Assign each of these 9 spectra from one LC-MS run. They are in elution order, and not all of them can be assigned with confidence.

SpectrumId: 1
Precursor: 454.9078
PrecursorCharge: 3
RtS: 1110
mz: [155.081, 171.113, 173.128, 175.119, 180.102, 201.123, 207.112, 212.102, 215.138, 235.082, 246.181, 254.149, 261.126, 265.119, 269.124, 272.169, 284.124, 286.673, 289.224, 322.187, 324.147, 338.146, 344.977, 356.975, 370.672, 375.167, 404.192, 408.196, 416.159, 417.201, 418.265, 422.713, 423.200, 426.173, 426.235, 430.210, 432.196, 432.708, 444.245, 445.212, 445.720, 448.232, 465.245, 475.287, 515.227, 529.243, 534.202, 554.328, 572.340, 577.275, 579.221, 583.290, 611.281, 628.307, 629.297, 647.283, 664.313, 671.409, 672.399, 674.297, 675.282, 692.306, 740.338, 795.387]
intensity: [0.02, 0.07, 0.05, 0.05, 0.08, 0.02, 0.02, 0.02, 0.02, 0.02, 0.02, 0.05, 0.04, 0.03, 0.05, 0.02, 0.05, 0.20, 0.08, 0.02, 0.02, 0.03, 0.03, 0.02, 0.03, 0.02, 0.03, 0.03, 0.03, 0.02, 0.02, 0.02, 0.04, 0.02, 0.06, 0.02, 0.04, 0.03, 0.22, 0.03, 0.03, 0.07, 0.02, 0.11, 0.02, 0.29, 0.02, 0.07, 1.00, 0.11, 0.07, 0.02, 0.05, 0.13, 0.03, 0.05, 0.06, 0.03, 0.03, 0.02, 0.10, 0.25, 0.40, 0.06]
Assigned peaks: [(289.224, "y2+ +K(me)K"), (418.265, "y3+ +E"), (475.287, "y4+ +G"), (572.340, "y5+ +P"), (286.673, "y5++"), (671.409, "y6+ +V"), (261.126, "b2+ +IM(ox)"), (529.243, "b5+ +GPN"), (692.306, "b6+ +Y"), (201.123, "y3-NH3++"), (554.328, "y5-H2O+"), (254.149, "b3-CH4SO+"), (465.245, "b5-CH4SO+"), (628.307, "b6-CH4SO+"), (674.297, "b6-H2O+"), (675.282, "b6-NH3+"), (664.313, "a6+"), (155.081, "internal GP"), (212.102, "internal PN"), (269.124, "internal GPN"), (284.124, "internal PGE"), (375.167, "internal PNY"), (416.159, "internal M(ox)GPN"), (426.235, "internal PGEK(me)")]
Assignment: IM(ox)GPNYVPGEK(me)K (prob. 75%); IM(ox)GPNYVPGEKK(me) (prob. 5%); IM(ox)GPNYVPGE(me)KK (prob. 5%)
Precursor neutral mass: 1361.702 Da

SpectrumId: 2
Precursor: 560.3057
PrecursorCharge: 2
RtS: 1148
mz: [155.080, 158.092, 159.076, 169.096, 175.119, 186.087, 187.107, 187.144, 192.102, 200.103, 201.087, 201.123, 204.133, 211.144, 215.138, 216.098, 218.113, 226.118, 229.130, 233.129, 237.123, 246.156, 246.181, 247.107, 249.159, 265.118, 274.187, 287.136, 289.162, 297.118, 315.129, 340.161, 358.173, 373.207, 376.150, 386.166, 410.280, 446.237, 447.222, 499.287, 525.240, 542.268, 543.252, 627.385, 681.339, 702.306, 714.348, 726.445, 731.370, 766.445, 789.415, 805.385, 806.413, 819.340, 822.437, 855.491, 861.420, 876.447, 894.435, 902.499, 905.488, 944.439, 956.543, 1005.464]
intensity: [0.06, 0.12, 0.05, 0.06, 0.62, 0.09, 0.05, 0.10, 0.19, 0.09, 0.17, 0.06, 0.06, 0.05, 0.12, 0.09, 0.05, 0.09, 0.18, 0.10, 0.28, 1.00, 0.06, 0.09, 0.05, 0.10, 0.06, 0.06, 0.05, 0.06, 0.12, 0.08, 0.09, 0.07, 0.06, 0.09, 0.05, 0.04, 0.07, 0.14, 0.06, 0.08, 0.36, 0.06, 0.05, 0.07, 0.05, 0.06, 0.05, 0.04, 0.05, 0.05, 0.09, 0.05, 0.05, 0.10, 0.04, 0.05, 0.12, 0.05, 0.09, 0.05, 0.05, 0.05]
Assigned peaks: [(218.113, "y2+ +QA"), (499.287, "y5+ +PAL"), (627.385, "y6+ +K"), (726.445, "y7+ +V"), (855.491, "y8+ +E"), (956.543, "y9+ +T"), (265.118, "b2+ +YT"), (789.415, "b7+"), (902.499, "b8+ +L"), (200.103, "y2-H2O+"), (201.087, "y2-NH3+"), (247.107, "b2-H2O+"), (376.150, "b3-H2O+"), (237.123, "a2+")]
Assignment: YTEVKPALQA (prob. 99%)
Modified residues: none; Formula: C51H82N12O16; Monoisotopic mass: 1118.5972 Da; Precursor neutral mass: 1118.597 Da; Residues whose order the peaks leave open: P6-A7, Q9-A10

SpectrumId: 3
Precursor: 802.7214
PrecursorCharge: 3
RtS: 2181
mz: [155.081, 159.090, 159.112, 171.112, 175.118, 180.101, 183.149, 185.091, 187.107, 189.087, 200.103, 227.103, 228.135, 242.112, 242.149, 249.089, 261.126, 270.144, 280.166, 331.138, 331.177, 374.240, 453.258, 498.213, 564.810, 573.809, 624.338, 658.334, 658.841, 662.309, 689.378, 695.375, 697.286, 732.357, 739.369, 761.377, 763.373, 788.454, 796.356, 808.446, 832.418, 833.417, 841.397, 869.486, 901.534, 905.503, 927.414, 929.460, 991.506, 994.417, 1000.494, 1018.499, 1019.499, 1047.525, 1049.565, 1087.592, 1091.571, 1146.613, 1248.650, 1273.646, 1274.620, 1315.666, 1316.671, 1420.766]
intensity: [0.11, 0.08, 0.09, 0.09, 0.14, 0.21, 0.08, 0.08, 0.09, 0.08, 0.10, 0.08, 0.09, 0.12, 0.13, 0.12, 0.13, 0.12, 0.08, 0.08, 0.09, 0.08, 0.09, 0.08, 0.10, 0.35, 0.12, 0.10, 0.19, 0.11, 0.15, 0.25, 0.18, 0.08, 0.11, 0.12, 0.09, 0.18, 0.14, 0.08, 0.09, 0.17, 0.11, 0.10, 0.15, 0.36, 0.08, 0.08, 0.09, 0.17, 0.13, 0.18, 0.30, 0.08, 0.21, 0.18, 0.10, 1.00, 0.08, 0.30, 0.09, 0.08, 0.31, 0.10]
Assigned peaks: [(159.112, "y3++ +VAK"), (374.240, "y4+ +G"), (695.375, "y7+ +TGY"), (808.446, "y8+ +I"), (905.503, "y9+ +P"), (453.258, "y9++"), (1049.565, "y11+ +GS"), (1146.613, "y12+ +P"), (573.809, "y12++"), (624.338, "y13++ +T"), (564.810, "y12-H2O++"), (1000.494, "y20-NH3++"), (994.417, "b9-NH3+"), (228.135, "internal GVA"), (242.112, "internal PGS")]
Assignment: KMEGSYVESFTPGSPITGYGVAK as its M+1 isotope (prob. 90%)
Modified residues: none; Formula: C108H165N25O35S; Monoisotopic mass: 2404.1621 Da; Precursor neutral mass: 2405.142 Da (M+1 peak); Residues whose order the peaks leave open: K1-F10, G13-S14, T17-Y19, V21-K23

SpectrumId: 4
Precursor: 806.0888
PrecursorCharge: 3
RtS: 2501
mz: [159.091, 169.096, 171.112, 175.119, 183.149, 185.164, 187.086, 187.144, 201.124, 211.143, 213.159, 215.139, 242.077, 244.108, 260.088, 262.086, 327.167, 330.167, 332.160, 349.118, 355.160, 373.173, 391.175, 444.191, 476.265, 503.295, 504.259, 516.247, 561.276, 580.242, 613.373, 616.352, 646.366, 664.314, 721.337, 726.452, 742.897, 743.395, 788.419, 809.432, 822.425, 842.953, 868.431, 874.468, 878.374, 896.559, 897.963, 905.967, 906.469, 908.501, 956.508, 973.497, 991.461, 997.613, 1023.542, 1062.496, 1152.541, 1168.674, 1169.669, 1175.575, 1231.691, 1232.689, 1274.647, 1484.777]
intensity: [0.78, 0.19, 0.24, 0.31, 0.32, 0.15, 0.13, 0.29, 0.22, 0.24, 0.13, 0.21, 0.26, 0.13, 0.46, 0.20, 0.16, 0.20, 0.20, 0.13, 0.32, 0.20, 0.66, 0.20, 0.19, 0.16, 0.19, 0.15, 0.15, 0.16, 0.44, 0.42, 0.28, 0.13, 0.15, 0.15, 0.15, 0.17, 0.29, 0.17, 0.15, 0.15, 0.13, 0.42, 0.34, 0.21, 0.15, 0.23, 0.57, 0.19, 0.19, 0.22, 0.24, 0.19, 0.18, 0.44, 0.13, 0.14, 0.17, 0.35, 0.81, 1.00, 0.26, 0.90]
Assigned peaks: [(878.374, "y7+"), (991.461, "y8+ +I"), (1062.496, "y9+ +A"), (1175.575, "y10+ +L"), (260.088, "b3+ +DGS"), (373.173, "b4+ +I"), (242.077, "b3-H2O+"), (355.160, "b4-H2O+")]
Assignment: DGSIVNMSLPIILAIDDEDKEK as its M+1 isotope (prob. 85%)
Modified residues: none; Formula: C104H175N25O38S; Monoisotopic mass: 2414.2251 Da; Precursor neutral mass: 2415.245 Da (M+1 peak); Residues whose order the peaks leave open: D1-S3, V5-I12, D16-K22

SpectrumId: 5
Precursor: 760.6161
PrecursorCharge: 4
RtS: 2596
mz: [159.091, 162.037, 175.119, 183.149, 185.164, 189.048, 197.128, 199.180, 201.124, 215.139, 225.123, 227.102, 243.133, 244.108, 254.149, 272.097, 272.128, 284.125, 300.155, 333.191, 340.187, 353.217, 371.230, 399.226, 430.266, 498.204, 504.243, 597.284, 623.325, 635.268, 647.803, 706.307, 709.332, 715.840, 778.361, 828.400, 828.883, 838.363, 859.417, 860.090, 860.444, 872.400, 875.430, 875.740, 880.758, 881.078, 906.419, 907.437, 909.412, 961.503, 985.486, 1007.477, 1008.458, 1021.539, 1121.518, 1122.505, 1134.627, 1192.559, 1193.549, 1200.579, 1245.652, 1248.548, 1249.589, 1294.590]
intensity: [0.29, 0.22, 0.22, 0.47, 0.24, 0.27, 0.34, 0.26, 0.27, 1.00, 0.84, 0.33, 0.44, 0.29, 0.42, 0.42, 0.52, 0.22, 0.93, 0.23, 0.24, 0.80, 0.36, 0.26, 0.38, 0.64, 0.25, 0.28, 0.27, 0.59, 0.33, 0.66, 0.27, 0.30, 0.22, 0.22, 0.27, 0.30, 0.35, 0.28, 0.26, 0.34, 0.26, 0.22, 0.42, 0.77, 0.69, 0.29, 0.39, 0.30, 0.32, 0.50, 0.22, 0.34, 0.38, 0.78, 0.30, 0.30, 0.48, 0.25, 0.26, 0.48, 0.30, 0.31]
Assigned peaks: [(175.119, "y1+ +R"), (498.204, "y3+ +YC(cam)"), (635.268, "y4+ +H"), (706.307, "y5+ +A"), (906.419, "y7+ +SL"), (1007.477, "y8+ +T"), (504.243, "y8++"), (1122.505, "y9+ +N(deam)"), (1193.549, "y10+ +A"), (1294.590, "y11+ +T"), (647.803, "y11++"), (778.361, "y14++ +GGF"), (828.883, "y15++ +T"), (881.078, "y23+++"), (243.133, "b2+ +EL"), (300.155, "b3+ +G"), (399.226, "b4+ +V"), (225.123, "b2-H2O+"), (1008.458, "b19-NH3++"), (215.139, "a2+"), (371.230, "a4+"), (197.128, "internal VP"), (201.124, "internal SL"), (254.149, "internal GVP"), (709.332, "internal PIVM(ox)HD")]
Assignment: ELGVPIVM(ox)HDYLTGGFTAN(deam)TSLAHYC(cam)R (prob. 90%)
Modified residues: oxidation on M8, deamidation on N19 and carbamidomethylation on C26; Formula: C134H203N35O42S2; Monoisotopic mass: 3038.4266 Da; Precursor neutral mass: 3038.435 Da; Residues whose order the peaks leave open: E1-L2, P5-L12, G14-F16, S21-L22, Y25-C26

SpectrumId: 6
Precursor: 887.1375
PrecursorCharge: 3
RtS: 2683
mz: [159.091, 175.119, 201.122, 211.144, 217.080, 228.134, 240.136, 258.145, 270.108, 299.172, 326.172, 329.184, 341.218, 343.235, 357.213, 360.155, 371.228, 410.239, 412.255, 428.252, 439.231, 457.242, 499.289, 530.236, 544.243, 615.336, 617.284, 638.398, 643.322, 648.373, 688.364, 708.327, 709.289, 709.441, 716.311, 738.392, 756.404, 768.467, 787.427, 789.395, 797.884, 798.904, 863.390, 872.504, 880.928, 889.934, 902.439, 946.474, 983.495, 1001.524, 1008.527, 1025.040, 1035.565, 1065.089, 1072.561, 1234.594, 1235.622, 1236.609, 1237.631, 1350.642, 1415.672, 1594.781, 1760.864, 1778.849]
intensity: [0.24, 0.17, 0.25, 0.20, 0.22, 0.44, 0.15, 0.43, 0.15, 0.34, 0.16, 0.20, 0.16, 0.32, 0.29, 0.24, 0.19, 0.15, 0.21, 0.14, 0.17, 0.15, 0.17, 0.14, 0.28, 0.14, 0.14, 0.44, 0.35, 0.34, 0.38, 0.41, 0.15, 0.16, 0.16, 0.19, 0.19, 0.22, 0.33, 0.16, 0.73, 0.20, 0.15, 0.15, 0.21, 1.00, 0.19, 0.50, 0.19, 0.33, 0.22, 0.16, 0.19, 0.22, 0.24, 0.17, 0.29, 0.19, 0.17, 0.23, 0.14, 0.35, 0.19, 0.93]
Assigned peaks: [(688.364, "y6+"), (787.427, "y7+ +V"), (1001.524, "y9+ +DV"), (1072.561, "y10+ +A"), (1235.622, "y11+ +Y"), (1350.642, "y12+ +D"), (1594.781, "y14+ +PF"), (797.884, "y14++"), (1778.849, "y16+ +PS"), (889.934, "y16++"), (946.474, "y17++ +I"), (201.122, "b2+ +IS"), (258.145, "b3+ +G"), (371.228, "b4+ +L"), (768.467, "b9+"), (1760.864, "y16-H2O+"), (880.928, "y16-H2O++"), (240.136, "b3-H2O+"), (343.235, "a4+"), (211.144, "internal IP"), (228.134, "internal AGV"), (299.172, "internal VAAG"), (341.218, "internal GLVA"), (357.213, "internal SGLV"), (360.155, "internal PFD"), (544.243, "internal PSPFD")]
Assignment: ISGLVAAGVIPSPFDYADVVTTTTHK (prob. 90%)
Modified residues: none; Formula: C121H191N29O38; Monoisotopic mass: 2658.3905 Da; Precursor neutral mass: 2658.391 Da; Residues whose order the peaks leave open: I1-S2, V5-V9, P11-S12, P13-F14, D18-V19, T21-K26

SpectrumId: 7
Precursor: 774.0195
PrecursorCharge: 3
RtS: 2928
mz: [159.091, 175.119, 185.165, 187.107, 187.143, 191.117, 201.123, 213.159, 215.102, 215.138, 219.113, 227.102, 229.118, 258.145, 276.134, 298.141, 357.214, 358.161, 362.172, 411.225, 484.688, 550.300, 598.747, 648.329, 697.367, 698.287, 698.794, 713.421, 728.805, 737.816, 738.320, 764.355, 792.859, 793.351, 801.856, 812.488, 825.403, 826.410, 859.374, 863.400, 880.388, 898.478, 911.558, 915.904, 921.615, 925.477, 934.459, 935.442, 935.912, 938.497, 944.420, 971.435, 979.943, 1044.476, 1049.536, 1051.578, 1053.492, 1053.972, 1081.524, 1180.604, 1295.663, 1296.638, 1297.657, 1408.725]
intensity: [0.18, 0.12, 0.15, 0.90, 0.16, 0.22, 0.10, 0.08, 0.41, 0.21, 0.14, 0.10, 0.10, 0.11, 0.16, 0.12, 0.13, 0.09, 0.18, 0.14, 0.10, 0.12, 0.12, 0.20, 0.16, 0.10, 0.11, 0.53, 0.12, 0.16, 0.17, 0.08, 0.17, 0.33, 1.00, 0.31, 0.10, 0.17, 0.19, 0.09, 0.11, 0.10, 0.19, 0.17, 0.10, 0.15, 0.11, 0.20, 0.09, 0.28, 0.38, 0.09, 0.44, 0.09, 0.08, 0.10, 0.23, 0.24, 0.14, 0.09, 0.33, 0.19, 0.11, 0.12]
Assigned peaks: [(550.300, "y5+"), (697.367, "y6+ +F"), (826.410, "y7+ +E"), (925.477, "y8+ +V"), (801.856, "y14++"), (859.374, "y15++ +D"), (915.904, "y16++ +I"), (944.420, "y17++ +G"), (979.943, "y18++ +A"), (1053.492, "y19++ +F"), (215.102, "b2+ +DV"), (362.172, "b3+ +F"), (258.145, "y2-NH3+"), (792.859, "y14-H2O++"), (793.351, "y14-NH3++"), (935.912, "y17-NH3++"), (971.435, "y18-NH3++"), (1044.476, "y19-H2O++"), (187.107, "a2+"), (191.117, "internal FA-CO"), (201.123, "internal ID-CO"), (219.113, "internal FA"), (229.118, "internal ID"), (276.134, "internal FQ")]
Assignment: DVFAGIDPDLDAQVEFGAFQK and a calcium ion in place of two protons (+37.947 Da), position not fixed by the fragments (prob. 90%)
Precursor neutral mass: 2319.037 Da

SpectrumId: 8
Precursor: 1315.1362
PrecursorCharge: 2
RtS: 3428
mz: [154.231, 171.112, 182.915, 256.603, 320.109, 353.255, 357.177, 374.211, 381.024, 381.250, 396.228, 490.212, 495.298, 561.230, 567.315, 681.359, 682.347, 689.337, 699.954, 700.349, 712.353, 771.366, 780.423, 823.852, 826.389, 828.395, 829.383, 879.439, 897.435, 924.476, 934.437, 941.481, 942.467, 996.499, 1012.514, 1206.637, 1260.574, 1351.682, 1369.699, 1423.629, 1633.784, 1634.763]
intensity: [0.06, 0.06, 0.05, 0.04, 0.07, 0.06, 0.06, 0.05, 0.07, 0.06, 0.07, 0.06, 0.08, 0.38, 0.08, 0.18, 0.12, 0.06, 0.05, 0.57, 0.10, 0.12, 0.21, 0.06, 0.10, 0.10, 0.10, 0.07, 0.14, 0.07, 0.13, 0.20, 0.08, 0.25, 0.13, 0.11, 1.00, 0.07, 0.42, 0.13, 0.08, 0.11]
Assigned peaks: [(320.109, "y3+ +ADD"), (490.212, "y5+ +GL"), (700.349, "y7+ +PL"), (1260.574, "y13+"), (1423.629, "y14+ +Y"), (1633.784, "y16+ +PL"), (171.112, "b2+ +VA"), (495.298, "b6+"), (681.359, "b8+ +GE"), (780.423, "b9+ +V"), (996.499, "b11+ +TD"), (1206.637, "b13+ +PL"), (1369.699, "b14+ +Y"), (682.347, "y7-H2O+"), (1351.682, "b14-H2O+"), (357.177, "internal GLAD"), (381.250, "internal PLGL"), (561.230, "internal PGGSFD"), (567.315, "internal PLGLAD")]
Assignment: VAGGPLGEVTDPLYPGGSFDPLGLADD (prob. 90%)
Modified residues: none; Formula: C118H177N27O41; Monoisotopic mass: 2628.2595 Da; Precursor neutral mass: 2628.258 Da; Residues whose order the peaks leave open: V1-A2, G3-L6, G7-E8, T10-D11, P12-L13, P15-D20, P21-L22, G23-L24, A25-D27

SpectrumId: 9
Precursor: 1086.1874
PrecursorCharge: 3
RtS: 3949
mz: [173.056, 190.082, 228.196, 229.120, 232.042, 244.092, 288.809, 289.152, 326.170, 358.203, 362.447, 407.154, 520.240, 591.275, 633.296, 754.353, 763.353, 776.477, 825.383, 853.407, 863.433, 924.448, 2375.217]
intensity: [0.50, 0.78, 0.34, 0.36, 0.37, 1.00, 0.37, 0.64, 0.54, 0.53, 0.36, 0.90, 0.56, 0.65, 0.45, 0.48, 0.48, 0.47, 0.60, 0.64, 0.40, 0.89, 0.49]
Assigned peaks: [(190.082, "y2+ +GN"), (289.152, "y3+ +V"), (244.092, "b2+ +DQ"), (407.154, "b3+ +Y"), (520.240, "b4+ +I"), (591.275, "b5+ +A"), (754.353, "b6+ +Y"), (853.407, "b7+ +V"), (924.448, "b8+ +A"), (173.056, "y2-NH3+"), (229.120, "internal LD"), (326.170, "internal PLD")]
Assignment: DQYIAYVAYPLDLFEEGSVTNMFTSIVGN (prob. 90%)
Modified residues: none; Formula: C149H218N32O48S; Monoisotopic mass: 3255.5322 Da; Precursor neutral mass: 3255.540 Da; Residues whose order the peaks leave open: D1-Q2, Y9-I26, G28-N29

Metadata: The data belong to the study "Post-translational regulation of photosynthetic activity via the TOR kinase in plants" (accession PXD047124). This sample is of Nicotiana benthamiana origin. Agroinfiltrated leaves; biotin-labelled proteins enriched on streptavidin beads, or GFP-fusions immunoprecipitated with anti-GFP nanobody beads; on-bead or S-trap trypsin digestion; C18 nanoLC, Q Exactive Plus positive mode, top-10 DDA. Conditions of this sample: material: leaf; treatment: biotin labelling; time: 30 min; extract: streptavidin enrichment of biotinylated proteins. Proteolytic enzyme: trypsin. MS/MS fragmentation: HCD.